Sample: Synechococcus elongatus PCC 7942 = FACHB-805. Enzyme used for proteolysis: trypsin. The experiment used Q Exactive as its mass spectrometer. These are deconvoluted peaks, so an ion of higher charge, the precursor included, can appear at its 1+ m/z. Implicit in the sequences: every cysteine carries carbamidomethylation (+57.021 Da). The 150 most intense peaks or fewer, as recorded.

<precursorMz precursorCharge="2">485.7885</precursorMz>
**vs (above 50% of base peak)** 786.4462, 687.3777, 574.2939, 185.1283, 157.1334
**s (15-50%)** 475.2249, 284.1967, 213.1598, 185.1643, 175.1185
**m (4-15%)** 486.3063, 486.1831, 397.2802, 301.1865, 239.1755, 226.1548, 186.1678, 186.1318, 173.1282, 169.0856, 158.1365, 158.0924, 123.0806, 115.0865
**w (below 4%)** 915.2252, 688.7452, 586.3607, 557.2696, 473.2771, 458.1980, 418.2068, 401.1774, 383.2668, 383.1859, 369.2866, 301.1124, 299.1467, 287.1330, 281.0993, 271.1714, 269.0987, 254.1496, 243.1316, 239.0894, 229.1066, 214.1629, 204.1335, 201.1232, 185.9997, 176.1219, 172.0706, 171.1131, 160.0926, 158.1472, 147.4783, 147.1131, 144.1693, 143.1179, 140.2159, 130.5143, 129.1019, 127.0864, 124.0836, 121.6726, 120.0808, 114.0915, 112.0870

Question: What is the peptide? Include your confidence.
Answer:
  AIVIVGNER (99%)

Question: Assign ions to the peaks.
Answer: 112.0870 is R-NH3 immonium; 157.1334 is a2; 158.0924 is y1-NH3; 158.1365 is a2 13C; 172.0706 is int(GN); 175.1185 is y1; 176.1219 is y1 13C; 185.1283 is b2; 185.1643 is int(IV-CO); 186.1318 is b2 13C; 186.1678 is int(IV-CO) 13C; 213.1598 is int(IV); 214.1629 is int(IV) 13C; 284.1967 is b3; 287.1330 is y2-NH3; 301.1124 is int(GNE); 369.2866 is a4; 397.2802 is b4; 401.1774 is y3-NH3; 418.2068 is y3; 458.1980 is y4-NH3; 475.2249 is y4; 557.2696 is y5-NH3; 574.2939 is y5; 687.3777 is y6; 786.4462 is y7

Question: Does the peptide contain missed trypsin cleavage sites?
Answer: No, none.